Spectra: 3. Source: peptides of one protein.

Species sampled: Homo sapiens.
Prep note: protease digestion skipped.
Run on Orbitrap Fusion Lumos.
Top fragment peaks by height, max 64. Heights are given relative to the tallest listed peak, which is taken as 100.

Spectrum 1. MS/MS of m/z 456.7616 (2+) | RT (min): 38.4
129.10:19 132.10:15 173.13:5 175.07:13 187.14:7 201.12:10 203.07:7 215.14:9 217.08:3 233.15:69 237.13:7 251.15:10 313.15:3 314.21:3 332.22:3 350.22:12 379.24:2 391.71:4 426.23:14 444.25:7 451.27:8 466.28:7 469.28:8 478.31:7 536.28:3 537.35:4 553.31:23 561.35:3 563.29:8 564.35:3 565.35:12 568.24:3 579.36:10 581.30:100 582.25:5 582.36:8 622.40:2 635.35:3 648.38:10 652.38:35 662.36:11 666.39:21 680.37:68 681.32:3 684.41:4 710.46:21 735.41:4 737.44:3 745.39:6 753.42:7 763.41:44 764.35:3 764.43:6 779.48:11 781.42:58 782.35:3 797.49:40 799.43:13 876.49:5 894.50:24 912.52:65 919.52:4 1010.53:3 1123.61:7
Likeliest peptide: DSKLHVTL
Assignment confidence: confident, 99%
Fragment matches:
129.10 19 ?
132.10 15 y1
173.13 5 internal VT-CO
175.07 13 a2
187.14 7 ?
201.12 10 internal VT
203.07 7 b2
215.14 9 y2-H2O
217.08 3 ?
233.15 69 y2
237.13 7 internal HV
251.15 10 internal LH
313.15 3 b3-H2O
314.21 3 y3-H2O
332.22 3 y3
350.22 12 internal LHV
379.24 2 internal KLH
391.71 4 ?
426.23 14 b4-H2O
444.25 7 b4
451.27 8 y4-H2O
466.28 7 internal SKLH
469.28 8 y4
478.31 7 internal KLHV
536.28 3 ?
537.35 4 ?
553.31 23 a5
561.35 3 ?
563.29 8 b5-H2O
564.35 3 y5-H2O
565.35 12 ?
568.24 3 ?
579.36 10 ?
581.30 100 b5
582.25 5 ?
582.36 8 y5
622.40 2 ?
635.35 3 ?
648.38 10 ?
652.38 35 a6
662.36 11 b6-H2O
666.39 21 ?
680.37 68 b6
681.32 3 ?
684.41 4 ?
710.46 21 y6
735.41 4 ?
737.44 3 ?
745.39 6 ?
753.42 7 a7
763.41 44 b7-H2O
764.35 3 ?
764.43 6 ?
779.48 11 y7-H2O
781.42 58 b7
782.35 3 ?
797.49 40 y7
799.43 13 ?
876.49 5 ?
894.50 24 ?
912.52 65 prec
919.52 4 ?
1010.53 3 ?
1123.61 7 ?

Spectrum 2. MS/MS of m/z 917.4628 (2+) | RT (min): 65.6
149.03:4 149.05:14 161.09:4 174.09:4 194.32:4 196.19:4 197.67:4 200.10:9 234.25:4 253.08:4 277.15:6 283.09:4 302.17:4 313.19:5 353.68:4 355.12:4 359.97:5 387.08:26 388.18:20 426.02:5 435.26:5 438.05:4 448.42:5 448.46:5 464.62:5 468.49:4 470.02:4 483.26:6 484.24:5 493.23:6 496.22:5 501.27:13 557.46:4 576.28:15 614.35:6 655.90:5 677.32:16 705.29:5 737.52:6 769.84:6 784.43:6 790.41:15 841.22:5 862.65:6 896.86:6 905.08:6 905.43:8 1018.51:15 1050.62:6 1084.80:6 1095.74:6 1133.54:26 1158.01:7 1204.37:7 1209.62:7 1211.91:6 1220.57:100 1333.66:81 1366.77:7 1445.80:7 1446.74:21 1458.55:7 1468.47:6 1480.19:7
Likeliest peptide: STAQILSDLDLTSQREG
Assignment confidence: confident, 99%
Fragment matches:
149.03 4 ?
149.05 14 ?
161.09 4 a2
174.09 4 ?
194.32 4 ?
196.19 4 ?
197.67 4 ?
200.10 9 internal AQ
234.25 4 ?
253.08 4 ?
277.15 6 ?
283.09 4 ?
302.17 4 internal LTS
313.19 5 internal AQI
353.68 4 ?
355.12 4 ?
359.97 5 ?
387.08 26 ?
388.18 20 b4
426.02 5 ?
435.26 5 ?
438.05 4 ?
448.42 5 ?
448.46 5 ?
464.62 5 ?
468.49 4 ?
470.02 4 ?
483.26 6 b5-H2O
484.24 5 b5-NH3
493.23 6 ?
496.22 5 ?
501.27 13 b5
557.46 4 ?
576.28 15 y5
614.35 6 b6
655.90 5 ?
677.32 16 y6
705.29 5 ?
737.52 6 ?
769.84 6 ?
784.43 6 ?
790.41 15 y7
841.22 5 ?
862.65 6 ?
896.86 6 ?
905.08 6 ?
905.43 8 y8
1018.51 15 y9
1050.62 6 ?
1084.80 6 ?
1095.74 6 ?
1133.54 26 y10
1158.01 7 ?
1204.37 7 ?
1209.62 7 ?
1211.91 6 ?
1220.57 100 y11
1333.66 81 y12
1366.77 7 ?
1445.80 7 ?
1446.74 21 y13
1458.55 7 ?
1468.47 6 ?
1480.19 7 ?

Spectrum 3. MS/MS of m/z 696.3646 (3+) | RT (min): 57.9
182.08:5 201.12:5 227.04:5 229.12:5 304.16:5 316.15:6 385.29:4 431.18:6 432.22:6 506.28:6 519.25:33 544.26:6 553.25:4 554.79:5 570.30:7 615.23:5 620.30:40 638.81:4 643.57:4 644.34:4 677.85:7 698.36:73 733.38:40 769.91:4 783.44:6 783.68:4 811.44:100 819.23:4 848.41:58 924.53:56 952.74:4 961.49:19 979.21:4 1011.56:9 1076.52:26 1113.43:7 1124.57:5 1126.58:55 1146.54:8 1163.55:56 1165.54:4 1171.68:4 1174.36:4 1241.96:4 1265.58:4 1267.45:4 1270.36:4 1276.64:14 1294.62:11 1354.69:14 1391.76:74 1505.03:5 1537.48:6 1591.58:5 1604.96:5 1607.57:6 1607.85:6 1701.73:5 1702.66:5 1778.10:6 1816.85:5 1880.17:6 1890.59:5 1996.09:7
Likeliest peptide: RPGSTAQILSDLDLTSQRE
Assignment confidence: confident, 99%
Fragment matches:
182.08 5 ?
201.12 5 internal LS
227.04 5 ?
229.12 5 internal DL
304.16 5 y2
316.15 6 internal LSD
385.29 4 ?
431.18 6 internal SDLD
432.22 6 y3
506.28 6 b10^2
519.25 33 y4
544.26 6 ?
553.25 4 ?
554.79 5 b11-H2O^2
570.30 7 b6
615.23 5 ?
620.30 40 y5
638.81 4 ?
643.57 4 ?
644.34 4 ?
677.85 7 b13^2
698.36 73 b7
733.38 40 y6
769.91 4 ?
783.44 6 a8
783.68 4 ?
811.44 100 b8
819.23 4 ?
848.41 58 y7
924.53 56 b9
952.74 4 ?
961.49 19 y8
979.21 4 ?
1011.56 9 b10
1076.52 26 y9
1113.43 7 ?
1124.57 5 ?
1126.58 55 b11
1146.54 8 ?
1163.55 56 y10
1165.54 4 ?
1171.68 4 ?
1174.36 4 ?
1241.96 4 ?
1265.58 4 ?
1267.45 4 ?
1270.36 4 ?
1276.64 14 y11
1294.62 11 ?
1354.69 14 b13
1391.76 74 ?
1505.03 5 ?
1537.48 6 ?
1591.58 5 ?
1604.96 5 ?
1607.57 6 ?
1607.85 6 ?
1701.73 5 ?
1702.66 5 ?
1778.10 6 ?
1816.85 5 ?
1880.17 6 ?
1890.59 5 ?
1996.09 7 ?

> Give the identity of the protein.
Plexin-B2 (PLXNB2, O15031).